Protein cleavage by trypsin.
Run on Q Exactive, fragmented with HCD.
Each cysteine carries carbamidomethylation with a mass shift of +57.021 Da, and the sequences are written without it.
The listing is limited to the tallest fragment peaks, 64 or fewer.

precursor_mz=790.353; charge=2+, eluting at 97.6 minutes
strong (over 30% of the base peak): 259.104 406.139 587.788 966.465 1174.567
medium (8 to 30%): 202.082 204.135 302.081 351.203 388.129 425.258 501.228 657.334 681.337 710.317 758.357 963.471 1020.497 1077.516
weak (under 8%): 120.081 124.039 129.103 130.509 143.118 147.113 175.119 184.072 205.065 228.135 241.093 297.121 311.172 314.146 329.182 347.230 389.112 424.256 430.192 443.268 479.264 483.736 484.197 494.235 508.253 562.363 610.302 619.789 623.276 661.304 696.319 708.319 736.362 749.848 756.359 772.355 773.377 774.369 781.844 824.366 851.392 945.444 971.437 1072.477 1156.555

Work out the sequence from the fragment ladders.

Since the precursor at m/z 790.353 has charge 2+, its neutral mass is 1578.691 Da.

From a start of water plus a proton (19.018), the y ions read from the C-terminal end:
y1 147.113: +128.095 = K
y2 204.135: +57.022 = G
y3 351.203: +147.068 = F
y4 479.264: +128.061 = Q
y5 610.302: +131.038 = M
y6 681.337: +71.035 = A
y? 963.471: +282.134 = an open gap
y? 1020.497: +57.026 = G
y? 1077.516: +57.019 = G
y? 1174.567: +97.051 = P
Last y ion to MH+: 405.13 = an open gap

Series: b; read from: N-terminus; start: a proton (1.007):
b2 202.082: +201.075 = possibly N + S (order not shown)
b3 259.104: +57.022 = G
b4 406.139: +147.035 = M(+15.99)

Putting the steps together: <gap 201.075>GM(ox)PGG<gap 282.134>AMQFGK. This is not a full sequence.

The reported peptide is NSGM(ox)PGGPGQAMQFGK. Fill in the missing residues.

NS weighs 201.075, for the gap of 201.075.
PGQ weighs 282.133, for the gap of 282.134.
Whole peptide: calculated 1578.692 Da, measured 1578.691.

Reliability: 0.99
What each peak is: 147.113 y_1 +K | 204.135 y_2 +G | 351.203 y_3 +F | 479.264 y_4 +Q | 610.302 y_5 +M | 681.337 y_6 +A | 963.471 y_9 +PGQ | 1020.497 y_10 +G | 1077.516 y_11 +G | 1174.567 y_12 +P | 587.788 y_12^2+ | 661.304 y_13^2+ +M(ox) | 202.082 b_2 +NS | 259.104 b_3 +G | 406.139 b_4 +M(ox) | 129.103 y_1-18 | 184.072 b_2-18 | 241.093 b_3-18 | 388.129 b_4-18 | 389.112 b_4-17 | 758.357 p-64^2+ | 781.844 p-17^2+ | 205.065 internal GM(ox) | 494.235 internal PGGPGQ | 120.081 imm F